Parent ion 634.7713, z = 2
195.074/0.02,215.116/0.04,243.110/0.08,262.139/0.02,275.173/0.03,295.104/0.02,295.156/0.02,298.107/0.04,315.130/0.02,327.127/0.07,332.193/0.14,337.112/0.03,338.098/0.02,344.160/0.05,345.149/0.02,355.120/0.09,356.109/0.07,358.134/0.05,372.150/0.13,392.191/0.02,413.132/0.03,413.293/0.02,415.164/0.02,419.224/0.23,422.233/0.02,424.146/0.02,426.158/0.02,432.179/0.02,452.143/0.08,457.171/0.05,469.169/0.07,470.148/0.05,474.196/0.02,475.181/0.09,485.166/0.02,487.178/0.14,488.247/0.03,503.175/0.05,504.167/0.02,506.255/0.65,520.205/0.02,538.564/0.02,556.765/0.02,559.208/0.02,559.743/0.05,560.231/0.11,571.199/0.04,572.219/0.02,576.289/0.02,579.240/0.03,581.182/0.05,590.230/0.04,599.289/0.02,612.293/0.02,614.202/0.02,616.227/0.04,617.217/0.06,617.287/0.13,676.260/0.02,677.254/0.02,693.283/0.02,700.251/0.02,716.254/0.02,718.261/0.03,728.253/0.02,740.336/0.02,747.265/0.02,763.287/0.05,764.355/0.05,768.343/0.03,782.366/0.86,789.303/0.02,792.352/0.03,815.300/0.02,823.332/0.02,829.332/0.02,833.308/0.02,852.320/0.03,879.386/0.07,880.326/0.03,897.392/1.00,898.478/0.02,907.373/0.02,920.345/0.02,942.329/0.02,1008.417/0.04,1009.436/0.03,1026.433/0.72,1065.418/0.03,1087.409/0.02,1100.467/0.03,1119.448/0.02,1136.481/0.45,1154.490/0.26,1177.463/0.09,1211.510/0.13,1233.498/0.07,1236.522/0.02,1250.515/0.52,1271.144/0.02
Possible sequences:
1. GGQEDFESSGAGK (99%)
Mods: none
Mass error: -2.9 ppm
Intensity explained: 68%
Cleavages seen: 10 of 12
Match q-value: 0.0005
From protein: Keratin, type I cytoskeletal 9 (KRT9, P35527)
Location: 460-472
Organism: Homo sapiens
Termini: one end was not made by the enzyme
Order not shown by the fragments: F6-E7, G12-K13
What each peak is: 215.116 a3+; 243.110 b3+; 275.173 y3+; 315.130 internal GQE; 332.193 y4+; 355.120 b4-NH3+; 372.150 b4+; 419.224 y5+; 469.169 b5-H2O+; 470.148 b5-NH3+; 487.178 b5+; 488.247 y6-H2O+; 506.255 y6+; 520.205 internal QEDF; 616.227 b6-H2O+; 617.217 b6-NH3+; 617.287 y7-H2O+; 763.287 b7+; 764.355 y8-H2O+; 782.366 y8+; 879.386 y9-H2O+; 897.392 y9+; 1008.417 y10-H2O+; 1026.433 y10+; 1065.418 b11+; 1136.481 y11-H2O+; 1154.490 y11+; 1211.510 y12+

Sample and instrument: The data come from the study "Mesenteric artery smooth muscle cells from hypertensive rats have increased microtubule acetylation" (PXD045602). Biological source: Rattus norvegicus. Sample conditions: material: mesenteric artery; extract: anti-acetylated tubulin immunoprecipitation, trypsin and Glu-C digest. Digest: trypsin. Measured on timsTOF Pro. Fragments with a clear isotope pattern were recalculated as singly charged ions.